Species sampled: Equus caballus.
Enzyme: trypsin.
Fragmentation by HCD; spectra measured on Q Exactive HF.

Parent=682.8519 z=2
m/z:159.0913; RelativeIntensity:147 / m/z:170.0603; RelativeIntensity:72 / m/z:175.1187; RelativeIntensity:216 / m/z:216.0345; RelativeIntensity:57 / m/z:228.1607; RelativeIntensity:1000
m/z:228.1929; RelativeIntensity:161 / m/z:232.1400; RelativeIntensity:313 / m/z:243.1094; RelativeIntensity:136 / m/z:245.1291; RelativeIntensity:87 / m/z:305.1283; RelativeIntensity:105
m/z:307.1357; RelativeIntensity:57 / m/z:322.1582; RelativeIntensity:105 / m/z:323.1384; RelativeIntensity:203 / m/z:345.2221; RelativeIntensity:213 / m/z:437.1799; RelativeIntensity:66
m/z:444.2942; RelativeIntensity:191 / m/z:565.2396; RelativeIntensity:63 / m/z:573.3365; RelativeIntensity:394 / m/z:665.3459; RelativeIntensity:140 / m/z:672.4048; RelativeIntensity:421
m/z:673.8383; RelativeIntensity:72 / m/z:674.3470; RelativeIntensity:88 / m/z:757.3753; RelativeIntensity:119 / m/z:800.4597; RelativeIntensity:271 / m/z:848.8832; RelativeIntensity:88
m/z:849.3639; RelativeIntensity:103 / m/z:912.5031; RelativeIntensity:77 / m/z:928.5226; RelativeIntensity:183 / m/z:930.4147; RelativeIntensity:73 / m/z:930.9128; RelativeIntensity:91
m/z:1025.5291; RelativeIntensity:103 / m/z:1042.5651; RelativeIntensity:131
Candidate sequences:
  [+27.9949]-FFNQQVEVLGR | 0.85
Modified residues: formylation on the N-terminus; Elemental formula: C62H93N17O18; Theoretical neutral mass: 1363.6884 Da; Bonds covered: 9 of 10; Source protein: Zona pellucida binding protein (ZPBP, A0A3Q2GWC0); Residues: 401-411; Species: Equus caballus; Order not fixed by the main ion series: F1-F2
Annotated peaks: y1 175.12, y2 232.14, int. NQ 243.11, b2-H2O 305.13, b2 323.14, y3 345.22, b3 437.18, y4 444.29, b4 565.24, y5 573.34, y6 672.40, precursor-H2O++ 673.84, precursor-NH3++ 674.35, y7 800.46, y8 928.52, y9-NH3 1025.53, y9 1042.57